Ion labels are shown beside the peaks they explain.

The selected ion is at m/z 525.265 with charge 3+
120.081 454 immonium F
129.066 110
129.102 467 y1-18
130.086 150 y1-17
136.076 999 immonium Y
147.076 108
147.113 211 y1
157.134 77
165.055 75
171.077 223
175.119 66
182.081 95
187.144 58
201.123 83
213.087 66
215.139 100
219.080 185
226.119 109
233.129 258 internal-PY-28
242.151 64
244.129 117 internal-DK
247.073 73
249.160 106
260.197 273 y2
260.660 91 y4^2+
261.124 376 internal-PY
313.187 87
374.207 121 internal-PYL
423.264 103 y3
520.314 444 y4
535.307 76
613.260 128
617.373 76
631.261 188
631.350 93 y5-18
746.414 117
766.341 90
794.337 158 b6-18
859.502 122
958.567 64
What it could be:
  EEDKFYLEPYLK (confidence 90%)
Mods: none
Elemental formula: C75H108N14O23
Bonds covered: 4 of 11
Protein: Cytochrome b-c1 complex subunit 7 (Uqcrb, Q9D855)
Position in protein: 85-96
Protein's organism: Mus musculus
Precursor neutral mass: 1572.773 Da
Termini: one end was not made by the enzyme
Stretches of unproven order: E1-E8

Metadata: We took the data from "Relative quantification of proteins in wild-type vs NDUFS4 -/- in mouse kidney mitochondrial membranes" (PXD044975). Sample species: Mus musculus. Sample details: material: kidney mitochondrial membranes; genotype: Ndufs4 knockout (-/-); health: Leigh syndrome model; time: age 4-5 weeks. Enzyme: trypsin. Data were collected with HCD fragmentation on Q Exactive HF.